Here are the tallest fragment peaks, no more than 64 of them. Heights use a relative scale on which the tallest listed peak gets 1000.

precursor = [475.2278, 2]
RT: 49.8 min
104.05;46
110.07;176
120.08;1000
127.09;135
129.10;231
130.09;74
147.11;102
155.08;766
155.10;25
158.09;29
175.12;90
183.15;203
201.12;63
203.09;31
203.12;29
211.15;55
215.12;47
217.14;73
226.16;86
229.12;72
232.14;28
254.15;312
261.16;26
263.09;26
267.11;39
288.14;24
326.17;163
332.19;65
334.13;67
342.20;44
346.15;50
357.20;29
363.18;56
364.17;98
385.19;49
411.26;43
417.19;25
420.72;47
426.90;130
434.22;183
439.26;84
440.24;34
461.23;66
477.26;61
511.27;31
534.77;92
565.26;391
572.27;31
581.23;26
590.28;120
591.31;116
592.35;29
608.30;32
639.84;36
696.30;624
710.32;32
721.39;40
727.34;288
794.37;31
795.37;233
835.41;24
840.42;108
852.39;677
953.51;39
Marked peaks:
104.05  imm(M)
127.09  a_2
155.08  b_2
158.09  y_1-17
175.12  y_1
203.09  MA internal
215.12  y_2-17
226.16  a_3
232.14  y_2
254.15  b_3
263.09  MM internal
288.14  GVM internal
334.13  MMA internal
346.15  y_3-17
357.20  a_4
363.18  y_3
385.19  b_4
417.19  y_4-17
434.22  y_4
565.26  y_5
696.30  y_6
795.37  y_7
852.39  y_8
Ranked matches:
#1 PGVMMAMGR [0.99]
Chemical formula: C38H68N12O10S3
Mass error: +7.0 ppm
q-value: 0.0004
From protein: Dihydroxy-acid dehydratase, mitochondrial (ILV3, P39522)
Residues: 148-156
Protein's organism: Saccharomyces cerevisiae
Measured neutral mass: 948.441 Da
Peptide ends: one end was not made by the enzyme

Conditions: Organism(s): Saccharomyces cerevisiae. Sample details: material: mitochondria; genotype: wild type; method: Orbitrap Exploris 480, DDA positive mode. Proteolysis: trypsin. Spectra were acquired by HCD fragmentation.